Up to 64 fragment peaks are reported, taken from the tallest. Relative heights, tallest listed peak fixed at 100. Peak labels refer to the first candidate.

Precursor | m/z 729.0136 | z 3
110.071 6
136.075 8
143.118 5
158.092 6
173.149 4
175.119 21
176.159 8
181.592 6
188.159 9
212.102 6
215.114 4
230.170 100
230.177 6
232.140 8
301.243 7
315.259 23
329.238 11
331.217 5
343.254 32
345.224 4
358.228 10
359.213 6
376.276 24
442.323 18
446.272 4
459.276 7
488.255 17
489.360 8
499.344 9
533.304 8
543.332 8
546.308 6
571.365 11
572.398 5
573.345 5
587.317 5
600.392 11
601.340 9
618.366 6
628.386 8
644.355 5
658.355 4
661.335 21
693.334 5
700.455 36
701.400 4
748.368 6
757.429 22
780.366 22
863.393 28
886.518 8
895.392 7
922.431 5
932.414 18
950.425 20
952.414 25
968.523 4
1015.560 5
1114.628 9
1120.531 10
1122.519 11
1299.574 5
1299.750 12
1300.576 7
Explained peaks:
* 175.119 = y1 +R
* 232.140 = y2 +G
* 345.224 = y3 +L
* 446.272 = y4 +T
* 533.304 = y5 +S
* 693.334 = y6 +C[Carbamidomethyl]
* 780.366 = y7 +S
* 895.392 = y8 +D
* 952.414 = y9 +G
* 1122.519 = y11 +GL
* 358.228 = b1 +[TMT6plex]-Q
* 459.276 = b2 +T
* 546.308 = b3 +S
* 661.335 = b4 +D
* 748.368 = b5 +S
* 863.393 = b6 +D
* 950.425 = b7 +S
* 1120.531 = b9 +LG
* 158.092 = y1-NH3
* 215.114 = y2-NH3
* 932.414 = b7-H2O
* 922.431 = a7
* 230.170 = tag ion
Sequence: [TMT6plex]-QTSDSDSLGLGDSC[Carbamidomethyl]STLGR 99%
PTMs: a TMT 6/10/11-plex tag on the N-terminus and carbamidomethylation on C14
Theoretical neutral mass: 2184.0167 Da
Precursor mass error: +1.0 ppm
Cleavages seen: 18 of 18
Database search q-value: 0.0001
Precursor neutral mass: 2184.019 Da
Order not fixed by the main ion series: none
Probable co-eluting peptide: [TMT6plex]-IVEGEPNLK[TMT6plex], charge 2, m/z 728.94; its peaks: y1 376.276, b2 442.323, y2 489.360, b3 571.365, b4 628.386, y4 700.455, b5 757.429, y6 886.518, b7 968.523, y7 1015.560, y8 1114.628

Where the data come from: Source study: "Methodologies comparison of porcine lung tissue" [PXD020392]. Species of origin: Sus scrofa domesticus. Recorded for this sample: material: lung tissue; tmt mix: control and hydrogen sulfide inhalation lung samples; fraction: fraction 4. Proteolytic enzyme: trypsin. Instrument: Orbitrap Fusion Lumos (fragmentation by HCD).